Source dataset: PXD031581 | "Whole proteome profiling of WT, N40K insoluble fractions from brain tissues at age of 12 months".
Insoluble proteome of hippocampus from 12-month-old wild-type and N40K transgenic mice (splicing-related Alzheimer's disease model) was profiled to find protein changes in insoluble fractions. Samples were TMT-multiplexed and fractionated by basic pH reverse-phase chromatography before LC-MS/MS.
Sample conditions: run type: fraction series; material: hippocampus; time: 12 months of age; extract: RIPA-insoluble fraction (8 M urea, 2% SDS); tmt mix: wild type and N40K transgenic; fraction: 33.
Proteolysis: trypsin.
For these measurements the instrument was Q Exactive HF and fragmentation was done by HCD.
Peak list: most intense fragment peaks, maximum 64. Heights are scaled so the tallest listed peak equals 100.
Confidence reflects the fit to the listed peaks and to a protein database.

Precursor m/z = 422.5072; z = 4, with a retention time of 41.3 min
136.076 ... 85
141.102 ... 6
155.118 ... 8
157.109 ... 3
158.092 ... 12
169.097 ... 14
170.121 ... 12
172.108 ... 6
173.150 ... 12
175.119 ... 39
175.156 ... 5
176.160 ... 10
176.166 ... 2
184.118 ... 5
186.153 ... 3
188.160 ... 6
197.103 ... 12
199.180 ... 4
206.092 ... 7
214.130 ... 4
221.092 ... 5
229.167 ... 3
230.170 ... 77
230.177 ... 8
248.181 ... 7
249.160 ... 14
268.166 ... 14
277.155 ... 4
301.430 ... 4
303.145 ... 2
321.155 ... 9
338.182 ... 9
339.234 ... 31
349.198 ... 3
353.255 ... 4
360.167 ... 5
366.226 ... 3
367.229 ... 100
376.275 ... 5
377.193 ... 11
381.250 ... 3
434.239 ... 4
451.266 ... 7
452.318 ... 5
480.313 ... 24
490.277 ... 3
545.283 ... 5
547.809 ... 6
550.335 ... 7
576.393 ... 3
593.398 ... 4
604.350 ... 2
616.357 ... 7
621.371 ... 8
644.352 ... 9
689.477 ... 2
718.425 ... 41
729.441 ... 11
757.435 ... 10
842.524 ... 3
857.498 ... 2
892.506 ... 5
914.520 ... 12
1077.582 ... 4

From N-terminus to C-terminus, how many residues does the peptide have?
12 residues long.

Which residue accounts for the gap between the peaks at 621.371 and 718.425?
The residue matching the gap of 97.054 is proline (P), residue mass 97.053.

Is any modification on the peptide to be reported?
Yes. To be listed: a TMT 6/10/11-plex tag on the N-terminus.

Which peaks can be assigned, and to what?
175.119  y1 +R
338.182  y2 +Y
451.266  y3 +L
550.335  y4 +V
621.371  y5 +A
718.425  y6 +P
547.809  y9++ +YGR
604.350  y10++ +L
367.229  b1 +(+229.16)-H
184.118  b1++
480.313  b2 +L
593.398  b3 +L
157.109  y1-H2O
158.092  y1-NH3
321.155  y2-NH3
434.239  y3-NH3
857.498  y7-NH3
914.520  y8-NH3
1077.582  y9-NH3
339.234  a1
452.318  a2
141.102  int(PA-CO)
169.097  int(PA)
214.130  int(GR)
221.092  int(YG)
249.160  int(LY-CO)
268.166  int(PAV)
277.155  int(LY)
377.193  int(YGR)
381.250  int(PAVL)
490.277  int(LYGR)
136.076  immonium Y
230.170  cleaved tag

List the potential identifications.
* (+229.16)-HLLYGRPAVLYR, 0.99

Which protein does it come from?
Autotaxin (Enpp2, Q9R1E6), residues 595 to 606.

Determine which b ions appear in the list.
b1, b2 and b3.

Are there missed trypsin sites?
There are none.